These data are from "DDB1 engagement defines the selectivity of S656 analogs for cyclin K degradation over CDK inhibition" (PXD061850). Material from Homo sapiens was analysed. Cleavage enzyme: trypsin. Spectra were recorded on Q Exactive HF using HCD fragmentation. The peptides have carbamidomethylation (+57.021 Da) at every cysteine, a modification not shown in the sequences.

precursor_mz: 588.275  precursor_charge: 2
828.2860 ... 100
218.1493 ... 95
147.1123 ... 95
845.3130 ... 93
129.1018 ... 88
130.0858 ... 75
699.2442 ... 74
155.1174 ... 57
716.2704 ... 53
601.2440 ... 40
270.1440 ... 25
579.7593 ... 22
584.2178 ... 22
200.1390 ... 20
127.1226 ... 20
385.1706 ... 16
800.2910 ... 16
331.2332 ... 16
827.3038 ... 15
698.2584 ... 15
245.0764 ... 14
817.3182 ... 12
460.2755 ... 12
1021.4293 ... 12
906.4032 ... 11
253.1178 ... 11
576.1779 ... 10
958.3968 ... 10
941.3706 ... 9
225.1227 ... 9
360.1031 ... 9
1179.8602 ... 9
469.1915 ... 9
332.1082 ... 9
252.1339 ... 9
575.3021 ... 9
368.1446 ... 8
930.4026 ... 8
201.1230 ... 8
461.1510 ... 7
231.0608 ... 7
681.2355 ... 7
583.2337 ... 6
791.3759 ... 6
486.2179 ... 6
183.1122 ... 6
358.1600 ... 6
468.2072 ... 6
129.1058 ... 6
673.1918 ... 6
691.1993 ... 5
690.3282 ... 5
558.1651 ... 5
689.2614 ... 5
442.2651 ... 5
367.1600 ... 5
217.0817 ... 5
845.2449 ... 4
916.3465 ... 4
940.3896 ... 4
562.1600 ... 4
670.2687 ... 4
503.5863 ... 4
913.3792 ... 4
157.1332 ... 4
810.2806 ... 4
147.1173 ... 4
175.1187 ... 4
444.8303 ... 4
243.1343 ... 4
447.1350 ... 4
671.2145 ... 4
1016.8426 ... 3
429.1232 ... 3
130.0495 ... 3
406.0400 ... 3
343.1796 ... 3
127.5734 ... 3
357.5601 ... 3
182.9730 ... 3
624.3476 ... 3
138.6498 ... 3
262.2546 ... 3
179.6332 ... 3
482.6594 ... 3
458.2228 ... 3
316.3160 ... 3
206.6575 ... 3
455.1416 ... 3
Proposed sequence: (+26)-KDDTDDEIAK
Posterior probability: 90%
Other possibilities: none
Calculated monoisotopic mass: 1174.5354 Da; Intensity explained: 87%; Source protein: Calnexin (CANX, P27824); Position in protein: 90-99; Protein's organism: Homo sapiens
Assignments: y1 147.1123, y2 218.1493, y3 331.2332, y4 460.2755, y5 575.3021, y6 690.3282, y7 791.3759, y8 906.4032, y9 1021.4293, b1 155.1174, b2 270.1440, b3 385.1706, b4 486.2179, b5 601.2440, b6 716.2704, b7 845.3130, b8 958.3968, y1-H2O 129.1018, y1-NH3 130.0858, y2-H2O 200.1390, y2-NH3 201.1230, y4-H2O 442.2651, b2-H2O 252.1339, b2-NH3 253.1178, b3-H2O 367.1600, b3-NH3 368.1446, b4-H2O 468.2072, b4-NH3 469.1915, b5-H2O 583.2337, b5-NH3 584.2178, b6-H2O 698.2584, b6-NH3 699.2442, b7-H2O 827.3038, b7-NH3 828.2860, b8-H2O 940.3896, b8-NH3 941.3706, a1 127.1226, a4 458.2228, a7 817.3182, a8 930.4026, precursor-NH3 2+ 579.7593, DT internal 217.0817, EI-H2O internal 225.1227, DD internal 231.0608, EI internal 243.1343, DE internal 245.0764, DDT internal 332.1082, DEI internal 358.1600, DDE internal 360.1031, DDTD internal 447.1350, TDDE internal 461.1510